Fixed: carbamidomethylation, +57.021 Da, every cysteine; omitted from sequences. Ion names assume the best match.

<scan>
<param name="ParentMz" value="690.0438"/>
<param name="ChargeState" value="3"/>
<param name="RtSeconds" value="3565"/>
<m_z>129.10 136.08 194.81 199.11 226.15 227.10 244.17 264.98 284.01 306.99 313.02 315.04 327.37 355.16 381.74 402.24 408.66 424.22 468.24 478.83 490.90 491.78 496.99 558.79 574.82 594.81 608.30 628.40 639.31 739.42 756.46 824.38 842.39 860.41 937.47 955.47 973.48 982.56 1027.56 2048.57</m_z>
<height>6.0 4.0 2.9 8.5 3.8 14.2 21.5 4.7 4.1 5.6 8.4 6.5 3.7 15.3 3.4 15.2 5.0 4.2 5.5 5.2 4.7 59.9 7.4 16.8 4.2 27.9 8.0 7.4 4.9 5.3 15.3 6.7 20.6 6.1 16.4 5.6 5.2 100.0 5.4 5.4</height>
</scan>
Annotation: 244.17 [y2 +PK]; 402.24 [y4 +SA]; 628.40 [y6 +LL]; 756.46 [y7 +Q]; 982.56 [y9 +PE]; 491.78 [y9^2+]; 973.48 [b10]; 129.10 [y1-H2O]; 226.15 [y2-H2O]; 842.39 [b9-H2O]; 955.47 [b10-H2O]; 199.11 [int PE-CO]; 227.10 [int PE]; 355.16 [int PEQ]; 468.24 [int LPEQ]
Sequence: LGLQ(deam)DGSTSLLPEQLLSAPK, 0.90
Protein match: RAB6-interacting golgin (GORAB, Q5T7V8)
Protein positions: 51-70
Organism: Homo sapiens
Order taken from the database: L1-L10, P12-E13, S17-A18, P19-K20

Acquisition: Biological source: Homo sapiens. Protease: trypsin. The method of fragmentation was HCD.